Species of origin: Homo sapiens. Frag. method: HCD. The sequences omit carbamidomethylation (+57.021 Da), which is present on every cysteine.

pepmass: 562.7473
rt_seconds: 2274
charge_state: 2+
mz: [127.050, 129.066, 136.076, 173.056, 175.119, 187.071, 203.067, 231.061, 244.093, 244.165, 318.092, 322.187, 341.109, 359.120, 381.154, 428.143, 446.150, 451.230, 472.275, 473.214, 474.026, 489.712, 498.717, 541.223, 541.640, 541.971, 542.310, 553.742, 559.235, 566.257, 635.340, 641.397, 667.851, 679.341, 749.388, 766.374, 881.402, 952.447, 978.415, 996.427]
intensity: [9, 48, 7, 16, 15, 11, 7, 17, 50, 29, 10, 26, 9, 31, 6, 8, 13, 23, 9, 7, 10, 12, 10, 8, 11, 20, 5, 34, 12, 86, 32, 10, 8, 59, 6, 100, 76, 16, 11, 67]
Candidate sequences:
1) GADDSLDEFR | 0.99
Modifications: none | Cleavages seen: 8 of 9 | Measured neutral mass: 1123.480 Da | Order not shown by the fragments: G1-A2
Ions assigned: b2 (129.066), y1 (175.119), AD internal (187.071), DS internal (203.067), DD internal (231.061), b3 (244.093), DDS internal (318.092), y2 (322.187), b4-H2O (341.109), b4 (359.120), b5-H2O (428.143), b5 (446.150), y3 (451.230), y8-H2O(2+) (489.712), y8(2+) (498.717), b6-H2O (541.223), precursor-H2O(2+) (553.742), b6 (559.235), y4 (566.257), y5 (679.341), y6 (766.374), y7 (881.402), y8-H2O (978.415), y8 (996.427)